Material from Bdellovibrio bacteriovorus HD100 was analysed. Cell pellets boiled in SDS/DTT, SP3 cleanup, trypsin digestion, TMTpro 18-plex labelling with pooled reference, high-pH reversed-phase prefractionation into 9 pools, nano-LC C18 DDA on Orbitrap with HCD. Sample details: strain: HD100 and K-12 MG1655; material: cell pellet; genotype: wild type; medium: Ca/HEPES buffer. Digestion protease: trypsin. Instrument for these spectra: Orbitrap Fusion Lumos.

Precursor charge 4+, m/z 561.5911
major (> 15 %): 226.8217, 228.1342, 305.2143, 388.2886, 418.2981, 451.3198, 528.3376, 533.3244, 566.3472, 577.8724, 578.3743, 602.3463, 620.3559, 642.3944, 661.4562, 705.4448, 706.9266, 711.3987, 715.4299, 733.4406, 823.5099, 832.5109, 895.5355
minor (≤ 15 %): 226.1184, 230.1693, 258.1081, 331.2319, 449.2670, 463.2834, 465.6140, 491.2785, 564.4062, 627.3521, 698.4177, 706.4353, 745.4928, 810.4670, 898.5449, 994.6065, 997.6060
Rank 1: [TMTpro]-LDSIVQEVGK[TMTpro]DK[TMTpro]
Probability: 0.99
Other candidates: n/a
PTMs: a TMTpro tag on the N-terminus, a TMTpro tag on K10 and a TMTpro tag on K12 | Theoretical neutral mass: 2242.3354 Da | Error: -0.1 ppm | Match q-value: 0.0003 | From protein: Penicillin-binding protein activator LpoB (Bd0220, Q6MR79) | Organism: Bdellovibrio bacteriovorus | Residues whose order the peaks leave open: G9-K10
Marked peaks:
mz,ion
228.1342,int VQ
258.1081,int QE
305.2143,whole tag
418.2981,b1
451.3198,y1
528.3376,y4 2+
533.3244,b2
566.3472,y2
577.8724,y5 2+
578.3743,y5 2+ iso1
602.3463,b3-H2O
620.3559,b3
642.3944,y6 2+
705.4448,a4
715.4299,b4-H2O
733.4406,b4
832.5109,b5